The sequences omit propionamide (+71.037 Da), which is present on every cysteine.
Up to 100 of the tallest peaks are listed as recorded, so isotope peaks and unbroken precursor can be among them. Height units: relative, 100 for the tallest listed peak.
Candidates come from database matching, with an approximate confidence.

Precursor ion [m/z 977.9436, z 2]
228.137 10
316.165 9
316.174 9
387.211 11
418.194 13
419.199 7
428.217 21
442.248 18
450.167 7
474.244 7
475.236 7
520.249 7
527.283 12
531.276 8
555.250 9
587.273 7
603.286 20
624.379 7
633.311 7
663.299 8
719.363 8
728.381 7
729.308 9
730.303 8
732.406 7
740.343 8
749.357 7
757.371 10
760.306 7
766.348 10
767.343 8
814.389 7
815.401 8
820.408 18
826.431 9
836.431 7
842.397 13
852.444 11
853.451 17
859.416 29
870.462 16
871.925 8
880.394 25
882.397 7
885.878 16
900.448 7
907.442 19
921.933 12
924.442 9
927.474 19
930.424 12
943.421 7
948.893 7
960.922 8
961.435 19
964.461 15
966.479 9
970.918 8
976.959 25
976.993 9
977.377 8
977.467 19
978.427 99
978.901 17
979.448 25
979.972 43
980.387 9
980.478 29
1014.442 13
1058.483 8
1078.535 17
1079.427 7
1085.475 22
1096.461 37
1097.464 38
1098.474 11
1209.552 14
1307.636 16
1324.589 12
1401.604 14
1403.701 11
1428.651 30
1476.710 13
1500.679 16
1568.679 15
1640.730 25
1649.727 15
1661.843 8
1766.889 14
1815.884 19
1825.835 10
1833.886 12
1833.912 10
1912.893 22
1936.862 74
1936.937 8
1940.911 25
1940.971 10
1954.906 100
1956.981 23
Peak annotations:
y4	474.244
y5	603.286
y6	766.348
y7	880.394
y9	1096.461
y10	1209.552
y13	1568.679
y15^2	885.878
b3	316.165
b4	387.211
b8	859.416
y9-NH3	1079.427
b7-NH3	729.308
b8-NH3	842.397
b10-NH3	1058.483
y9 M+1	1097.464
y9 M+2	1098.474
Call: ALMAMNNLSENYENQGR
Certainty: 99%
Formula: C79H127N25O29S2
Calculated mass: 1953.8673 Da
Protein: Armadillo repeat-containing X-linked protein 2 (ARMCX2, Q7L311)
Location: 448-464
Species: Homo sapiens
Observed mass: 1953.873 Da

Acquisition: Species of origin: Homo sapiens. The sample: material: cerebral cortex; clinical group: chronic traumatic encephalopathy; extract: sarkosyl-insoluble fraction. Digestion of the proteins employed trypsin. Source instrument: timsTOF Pro.